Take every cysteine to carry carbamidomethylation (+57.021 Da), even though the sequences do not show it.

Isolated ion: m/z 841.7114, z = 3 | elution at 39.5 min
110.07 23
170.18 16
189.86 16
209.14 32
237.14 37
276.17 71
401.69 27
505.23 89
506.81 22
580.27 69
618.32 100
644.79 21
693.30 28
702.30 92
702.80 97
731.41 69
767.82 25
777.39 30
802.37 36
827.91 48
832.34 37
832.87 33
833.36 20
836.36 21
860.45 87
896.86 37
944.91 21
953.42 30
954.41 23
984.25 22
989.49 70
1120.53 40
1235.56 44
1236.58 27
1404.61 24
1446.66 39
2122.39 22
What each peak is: 276.17 -> y2 | 505.23 -> y4 | 618.32 -> y5 | 731.41 -> y6 | 860.45 -> y7 | 989.49 -> y8 | 1120.53 -> y9 | 1235.56 -> y10 | 802.37 -> b7 | 401.69 -> b7^2+ | 580.27 -> b10^2+ | 644.79 -> b11^2+ | 702.30 -> b12^2+ | 767.82 -> b13^2+ | 832.34 -> b14^2+ | 896.86 -> b15^2+ | 953.42 -> b16^2+ | 693.30 -> b12-H2O^2+ | 944.91 -> b16-NH3^2+ | 702.80 -> b12^2+ iso1
Candidates:
  KREEGSDIEDEDMEELLNDTR: 0.99
Formula: C100H163N29O45S
Mass error: +1.8 ppm
Intensity explained: 71%
Bonds covered: 10 of 20
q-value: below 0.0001

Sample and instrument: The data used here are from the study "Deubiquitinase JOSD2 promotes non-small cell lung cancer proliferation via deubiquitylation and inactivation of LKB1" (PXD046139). Origin (species): Homo sapiens. Sample conditions: material: cell lysate affinity pull-down. Digested with trypsin. Mass spectrometer: Q Exactive Plus. Fragmentation method: HCD.